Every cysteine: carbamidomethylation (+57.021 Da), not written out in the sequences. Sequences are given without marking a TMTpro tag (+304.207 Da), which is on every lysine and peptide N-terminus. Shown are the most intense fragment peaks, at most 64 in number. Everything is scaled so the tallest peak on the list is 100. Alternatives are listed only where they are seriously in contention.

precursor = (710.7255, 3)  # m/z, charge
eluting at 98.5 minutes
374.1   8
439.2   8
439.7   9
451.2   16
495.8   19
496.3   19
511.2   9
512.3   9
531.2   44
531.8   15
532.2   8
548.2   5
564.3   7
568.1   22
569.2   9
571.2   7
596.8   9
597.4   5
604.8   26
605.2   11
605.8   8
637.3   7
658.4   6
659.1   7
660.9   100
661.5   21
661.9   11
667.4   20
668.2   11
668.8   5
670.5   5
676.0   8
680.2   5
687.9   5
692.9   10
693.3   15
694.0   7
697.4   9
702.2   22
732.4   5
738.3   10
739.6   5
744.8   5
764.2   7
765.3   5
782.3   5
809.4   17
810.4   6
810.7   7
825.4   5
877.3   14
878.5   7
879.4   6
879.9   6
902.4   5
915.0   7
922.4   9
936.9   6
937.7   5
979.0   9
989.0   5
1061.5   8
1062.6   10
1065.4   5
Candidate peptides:
1. NSEELLAFLAAVGHAQR	99%
Mods: only the fixed ones | Calculated monoisotopic mass: 2129.1554 Da | Precursor mass error: -0.3 ppm | Intensity explained: 37% | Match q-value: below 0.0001 | Protein match: Transcriptional regulator, ArsR family (KY5_6026c, A0A291QHT7) | Location: 5-21 | Organism: Streptomyces formicae | Residues whose order the peaks leave open: N1-E4, L6-A7, A15-Q16
What each peak is: y3 at 374.1, y4 at 511.2, b7^2 at 531.2, y5 at 568.1, y5 M+1 at 569.2, b8^2 at 604.8, b9^2 at 661.5, y6 at 667.4, y6 M+1 at 668.2, b10^2 at 697.4, b11^2 at 732.4, y7 at 738.3, b4 at 764.2, y8 at 809.4, b5 at 877.3, b5 M+1 at 878.5, y9 at 922.4, b16^2 at 979.0, b7 at 1061.5

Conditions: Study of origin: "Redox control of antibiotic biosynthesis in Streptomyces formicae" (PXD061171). Material from Streptomyces formicae was analysed. Recorded for this sample: material: whole-cell biomass; medium: SFM agar; time: 5 days growth. The proteins were cleaved with trypsin. Spectra were recorded on Orbitrap Eclipse using CID fragmentation. Low-resolution MS/MS; allow 0.5 m/z on fragment masses.